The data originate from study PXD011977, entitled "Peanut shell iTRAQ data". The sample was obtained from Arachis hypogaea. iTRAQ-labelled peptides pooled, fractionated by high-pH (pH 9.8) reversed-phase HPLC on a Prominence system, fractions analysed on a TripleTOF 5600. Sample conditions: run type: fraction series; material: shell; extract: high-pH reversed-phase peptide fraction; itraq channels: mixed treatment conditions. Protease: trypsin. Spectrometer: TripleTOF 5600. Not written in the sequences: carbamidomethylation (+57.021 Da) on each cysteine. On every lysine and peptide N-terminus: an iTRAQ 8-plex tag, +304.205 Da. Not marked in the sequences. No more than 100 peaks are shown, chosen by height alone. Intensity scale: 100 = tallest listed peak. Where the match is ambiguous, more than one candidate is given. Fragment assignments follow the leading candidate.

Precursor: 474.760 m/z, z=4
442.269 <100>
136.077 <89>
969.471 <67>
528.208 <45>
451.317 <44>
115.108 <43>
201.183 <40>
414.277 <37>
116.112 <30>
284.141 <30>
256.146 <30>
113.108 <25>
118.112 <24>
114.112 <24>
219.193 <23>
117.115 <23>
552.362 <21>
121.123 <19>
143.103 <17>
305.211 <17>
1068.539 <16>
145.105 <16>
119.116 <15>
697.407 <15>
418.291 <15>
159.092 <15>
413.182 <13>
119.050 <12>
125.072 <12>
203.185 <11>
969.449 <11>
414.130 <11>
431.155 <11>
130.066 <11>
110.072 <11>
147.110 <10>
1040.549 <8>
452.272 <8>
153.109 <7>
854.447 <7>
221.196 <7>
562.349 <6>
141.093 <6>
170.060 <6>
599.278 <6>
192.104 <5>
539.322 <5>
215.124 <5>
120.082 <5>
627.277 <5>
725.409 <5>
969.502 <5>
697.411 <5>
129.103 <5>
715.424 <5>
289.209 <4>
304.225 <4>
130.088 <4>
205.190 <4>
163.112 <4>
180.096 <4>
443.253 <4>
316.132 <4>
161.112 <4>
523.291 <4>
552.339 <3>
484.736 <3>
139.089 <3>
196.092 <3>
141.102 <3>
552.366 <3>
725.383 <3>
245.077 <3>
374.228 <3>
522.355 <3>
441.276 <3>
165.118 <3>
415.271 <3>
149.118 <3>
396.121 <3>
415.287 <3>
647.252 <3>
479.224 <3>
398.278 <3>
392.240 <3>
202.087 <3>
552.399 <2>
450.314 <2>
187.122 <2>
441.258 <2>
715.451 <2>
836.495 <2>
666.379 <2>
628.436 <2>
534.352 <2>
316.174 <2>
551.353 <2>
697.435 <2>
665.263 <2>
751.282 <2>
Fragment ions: 110.072 is imm H; 113.108 is reporter ion; 114.112 is reporter ion; 115.108 is reporter ion; 116.112 is reporter ion; 117.115 is reporter ion; 118.112 is reporter ion; 119.116 is reporter ion; 121.123 is reporter ion; 136.077 is imm Y; 159.092 is imm W; 245.077 is int(ED); 256.146 is int(PW-CO); 284.141 is int(PW); 305.211 is intact tag; 413.182 is int(PWE); 414.277 is a1; 431.155 is int(WED); 442.269 is b1; 451.317 is y1; 528.208 is int(PWED); 534.352 is y2-H2O; 539.322 is b2; 552.366 is y2; 627.277 is int(PWEDV); 697.407 is a3; 697.411 is y3-H2O; 715.424 is y3; 725.409 is b3; 854.447 is b4; 969.471 is b5; 1040.549 is a6; 1068.539 is b6
What it could be:
1. HPWEDVLYTK, 99%
Molecular formula: C75[13C]14H134N20[15N]2O23
Monoisotopic mass: 1895.0403 Da
Intensity explained: 66%
Cleavages seen: 9 of 9
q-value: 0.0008
Protein match: ATP citrate synthase (Ahy_B01g055527, A0A445AWL1)
Protein positions: 626-635
Taxon: Arachis hypogaea
Precursor neutral mass: 1895.011 Da
Order not fixed by the main ion series: none